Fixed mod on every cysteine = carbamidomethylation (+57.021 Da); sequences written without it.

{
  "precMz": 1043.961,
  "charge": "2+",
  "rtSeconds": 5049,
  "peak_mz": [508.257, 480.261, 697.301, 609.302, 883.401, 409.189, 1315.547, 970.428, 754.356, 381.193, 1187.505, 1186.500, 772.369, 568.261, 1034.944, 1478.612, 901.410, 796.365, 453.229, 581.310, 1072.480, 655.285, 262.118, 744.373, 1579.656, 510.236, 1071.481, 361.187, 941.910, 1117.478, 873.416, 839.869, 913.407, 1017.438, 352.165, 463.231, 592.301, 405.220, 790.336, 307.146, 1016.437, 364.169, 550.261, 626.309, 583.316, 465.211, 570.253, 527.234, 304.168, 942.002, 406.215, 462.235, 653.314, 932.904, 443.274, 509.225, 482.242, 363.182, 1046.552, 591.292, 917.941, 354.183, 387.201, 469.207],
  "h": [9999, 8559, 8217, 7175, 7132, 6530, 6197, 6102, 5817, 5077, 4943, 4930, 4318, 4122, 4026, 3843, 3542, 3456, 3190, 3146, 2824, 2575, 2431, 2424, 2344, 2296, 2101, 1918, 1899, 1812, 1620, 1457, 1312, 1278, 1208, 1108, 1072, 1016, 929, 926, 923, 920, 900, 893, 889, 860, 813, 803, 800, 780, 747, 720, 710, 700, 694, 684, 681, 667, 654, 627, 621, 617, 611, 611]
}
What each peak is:
ion	m/z
y3 +FMR	453.229
y4 +D	568.261
y5 +E	697.301
y6 +V	796.365
y7 +S	883.401
y8 +S	970.428
y9 +T	1071.481
y10 +D	1186.500
y11 +E	1315.547
y12 +Y	1478.612
y13 +T	1579.656
y13++	790.336
y14++ +V	839.869
y15++ +F	913.407
y16++ +G	941.910
b3 +GFG	262.118
b4 +F	409.189
b5 +V	508.257
b6 +T	609.302
b7 +Y	772.369
b8 +E	901.410
b9 +D	1016.437
b10 +T	1117.478
y9-H2O++	527.234
y16-H2O++	932.904
b6-H2O	591.292
b7-H2O	754.356
a4	381.193
a5	480.261
a6	581.310
a7	744.373
a8	873.416
precursor-H2O++	1034.944
internal-GFV	304.168
internal-FGF	352.165
y10 isotope	1187.505
Assignment: GFGFVTYEDTSSVEDFMR
Assignment confidence: very strong, 99%
Modified residues: none
Formula: C93H131N21O32S
Backbone bonds with an ion: 14 of 17
Observed mass: 2085.907 Da

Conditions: The sample is from Adineta vaga. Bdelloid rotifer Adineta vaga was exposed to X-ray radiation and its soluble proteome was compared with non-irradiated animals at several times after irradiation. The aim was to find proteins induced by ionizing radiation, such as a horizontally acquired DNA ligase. Experimental condition: material: whole animal soluble protein extract. The digesting enzyme was trypsin. The experiment used timsTOF Pro as its mass spectrometer.